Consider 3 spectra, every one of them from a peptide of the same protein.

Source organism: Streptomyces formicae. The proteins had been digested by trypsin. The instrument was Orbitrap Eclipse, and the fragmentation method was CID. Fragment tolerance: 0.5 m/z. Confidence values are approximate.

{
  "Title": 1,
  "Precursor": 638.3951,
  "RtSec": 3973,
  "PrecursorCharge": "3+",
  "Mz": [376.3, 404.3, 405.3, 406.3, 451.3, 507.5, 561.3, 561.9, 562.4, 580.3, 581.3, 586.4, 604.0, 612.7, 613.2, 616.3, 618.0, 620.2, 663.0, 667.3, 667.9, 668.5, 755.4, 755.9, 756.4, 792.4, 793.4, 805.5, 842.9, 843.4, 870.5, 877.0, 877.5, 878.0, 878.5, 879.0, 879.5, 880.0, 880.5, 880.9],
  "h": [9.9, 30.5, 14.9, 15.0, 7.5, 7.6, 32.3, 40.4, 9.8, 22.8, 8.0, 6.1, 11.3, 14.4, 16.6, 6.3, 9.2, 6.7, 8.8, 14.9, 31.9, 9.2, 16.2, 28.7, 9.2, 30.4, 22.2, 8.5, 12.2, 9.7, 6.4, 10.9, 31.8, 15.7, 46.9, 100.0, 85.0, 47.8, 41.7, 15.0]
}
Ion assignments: 451.3 is y1 | 580.3 is y2 | 792.4 is y4 | 613.2 is y5^2+ | 755.9 is y7^2+ | 404.3 is b1 | 561.3 is b4^2+ | 667.9 is b6^2+ | 604.0 is y5-18^2+ | 376.3 is a1 | 581.3 is y2 isotope
Best candidate: [TMTpro]-VWVK[TMTpro]PDEK[TMTpro] (confident, 98%)

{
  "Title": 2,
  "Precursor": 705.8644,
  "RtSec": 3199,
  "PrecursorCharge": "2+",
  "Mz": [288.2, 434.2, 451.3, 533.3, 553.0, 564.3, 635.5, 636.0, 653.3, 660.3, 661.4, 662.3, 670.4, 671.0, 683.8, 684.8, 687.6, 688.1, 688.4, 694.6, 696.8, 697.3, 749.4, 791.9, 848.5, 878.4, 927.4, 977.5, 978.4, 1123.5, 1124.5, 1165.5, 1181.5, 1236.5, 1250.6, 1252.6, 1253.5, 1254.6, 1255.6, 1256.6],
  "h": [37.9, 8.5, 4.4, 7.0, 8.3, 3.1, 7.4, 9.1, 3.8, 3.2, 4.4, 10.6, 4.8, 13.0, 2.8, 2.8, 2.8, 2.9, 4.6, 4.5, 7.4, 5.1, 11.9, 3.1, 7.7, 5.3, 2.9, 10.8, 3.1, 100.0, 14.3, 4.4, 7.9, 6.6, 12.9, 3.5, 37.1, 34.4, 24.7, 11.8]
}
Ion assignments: 288.2 is y2 | 662.3 is y5 | 878.4 is y7 | 977.5 is y8 | 434.2 is b1 | 533.3 is b2 | 749.4 is b4 | 848.5 is b5 | 1123.5 is b7 | 1236.5 is b8 | 696.8 is precursor-18^2+ | 978.4 is y8 isotope | 1124.5 is b7 isotope
Best candidate: [TMTpro]-EVSEVC[Carbamidomethyl]DLR (confident, 99%)

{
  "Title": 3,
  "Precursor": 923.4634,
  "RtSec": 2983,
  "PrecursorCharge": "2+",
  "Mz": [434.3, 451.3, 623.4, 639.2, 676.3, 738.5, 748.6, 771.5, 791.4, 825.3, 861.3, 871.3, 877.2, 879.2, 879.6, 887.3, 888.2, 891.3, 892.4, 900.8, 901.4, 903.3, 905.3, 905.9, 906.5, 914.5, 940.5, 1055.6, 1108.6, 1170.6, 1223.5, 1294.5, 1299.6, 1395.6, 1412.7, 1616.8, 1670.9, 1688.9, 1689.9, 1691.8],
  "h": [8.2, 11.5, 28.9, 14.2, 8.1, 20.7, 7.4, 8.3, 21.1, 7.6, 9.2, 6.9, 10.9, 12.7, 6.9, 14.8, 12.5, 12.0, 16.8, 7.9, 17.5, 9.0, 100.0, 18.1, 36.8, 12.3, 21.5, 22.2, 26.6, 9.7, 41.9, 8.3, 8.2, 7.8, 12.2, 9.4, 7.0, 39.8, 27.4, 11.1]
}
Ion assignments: 451.3 is y1 | 623.4 is y3 | 738.5 is y4 | 940.5 is y6 | 1055.6 is y7 | 1170.6 is y8 | 1299.6 is y9 | 1412.7 is y10 | 434.3 is b1 | 676.3 is b3 | 791.4 is b4 | 1108.6 is b7 | 1223.5 is b8 | 1294.5 is b9 | 1395.6 is b10 | 914.5 is precursor-18^2+
Best candidate: [TMTpro]-EIEDDSDDATK[TMTpro] (confident, 99%)

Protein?
Putative lipoprotein (KY5_4919c, A0A291QEK1).

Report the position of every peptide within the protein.
VWVKPDEK (133-140), EVSEVCDLR (174-182), EIEDDSDDATK (187-197).

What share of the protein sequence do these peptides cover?
Out of 282 residues, 28; that is 10%.